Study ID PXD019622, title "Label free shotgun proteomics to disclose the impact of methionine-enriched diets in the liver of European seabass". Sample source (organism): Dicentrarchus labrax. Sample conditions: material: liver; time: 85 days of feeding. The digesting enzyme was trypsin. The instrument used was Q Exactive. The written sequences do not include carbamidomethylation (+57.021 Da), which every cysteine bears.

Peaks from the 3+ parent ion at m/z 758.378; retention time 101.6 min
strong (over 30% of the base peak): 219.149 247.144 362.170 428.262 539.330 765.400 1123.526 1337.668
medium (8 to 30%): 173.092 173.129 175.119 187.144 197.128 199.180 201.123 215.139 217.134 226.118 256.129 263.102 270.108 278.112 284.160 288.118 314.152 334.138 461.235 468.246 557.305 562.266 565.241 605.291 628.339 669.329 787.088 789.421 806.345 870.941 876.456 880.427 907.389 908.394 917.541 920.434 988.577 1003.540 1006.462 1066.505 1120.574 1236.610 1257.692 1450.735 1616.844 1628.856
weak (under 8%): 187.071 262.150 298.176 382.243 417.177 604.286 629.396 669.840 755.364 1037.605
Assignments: 175.119 y1 +R; 428.262 y4 +GPV; 557.305 y5 +E; 628.339 y6 +A; 765.400 y7 +H; 880.427 y8 +D; 1066.505 y9 +W; 1123.526 y10 +G; 562.266 y10^2; 1236.610 y11 +I; 1337.668 y12 +T; 669.329 y12^2; 1450.735 y13 +L; 247.144 b2 +VF; 362.170 b3 +D; 219.149 a2; 173.092 int AT; 187.071 int DA; 187.144 int TL-CO; 197.128 int PV; 215.139 int TL; 263.102 int FD; 270.108 int DAT-H2O; 288.118 int DAT; 334.138 int FDA
Candidate: VFDATTSTLTIGWDHAEGPVR [99%]
Mods: none | Theoretical neutral mass: 2272.1124 Da | Intensity explained: 59% | Bonds covered: 13 of 20